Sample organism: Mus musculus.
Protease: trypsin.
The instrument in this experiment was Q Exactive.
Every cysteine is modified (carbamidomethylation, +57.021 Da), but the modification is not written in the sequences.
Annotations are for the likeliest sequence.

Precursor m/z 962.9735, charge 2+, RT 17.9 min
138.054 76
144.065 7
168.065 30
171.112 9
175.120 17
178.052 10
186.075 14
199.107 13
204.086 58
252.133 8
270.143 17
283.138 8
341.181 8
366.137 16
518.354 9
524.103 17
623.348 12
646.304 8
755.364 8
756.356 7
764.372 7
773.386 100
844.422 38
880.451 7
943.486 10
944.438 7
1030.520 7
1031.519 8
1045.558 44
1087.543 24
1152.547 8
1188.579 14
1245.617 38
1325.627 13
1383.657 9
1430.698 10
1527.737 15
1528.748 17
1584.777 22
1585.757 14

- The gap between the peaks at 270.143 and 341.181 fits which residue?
  The gap is 71.038, which matches alanine (A), residue mass 71.037.

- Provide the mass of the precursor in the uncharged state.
  M = (m/z − 1.00728) × 2 = 1923.932 Da.

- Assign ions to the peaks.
  y(7) at 773.386 | y(8) at 844.422 | y(13) at 1245.617 | y(11) at 1087.543 | y(17) at 1584.777 | y(16) iso1 at 1528.748 | y(1) at 175.120 | b(3) at 270.143 | y(16) at 1527.737 | y(12) at 1188.579 | b(2) at 199.107 | y(9) at 943.486 | y(15) at 1430.698 | a(2) at 171.112 | int. PGQ at 283.138 | b(4) at 341.181 | y(10) iso1 at 1031.519 | b(14) at 1152.547 | y(16)-H2O++ at 755.364 | b(3)-H2O at 252.133 | y(10) at 1030.520 | y(16)++ at 764.372 | y(7)-NH3 at 756.356

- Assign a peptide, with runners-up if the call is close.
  {"TPAAGPGQGTGSVAPGTNTQR": "99%"}

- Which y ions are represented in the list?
  y1, y7, y8, y9, y10, y11, y12, y13, y15, y16 and y17.

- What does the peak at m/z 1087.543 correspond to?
  m/z 1087.543 represents y(11), namely the last 11 residues (GSVAPGTNTQR), charge 1+.

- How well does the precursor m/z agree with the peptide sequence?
  The calculated m/z equals 962.9772; accordingly, the error equals -3.9 ppm.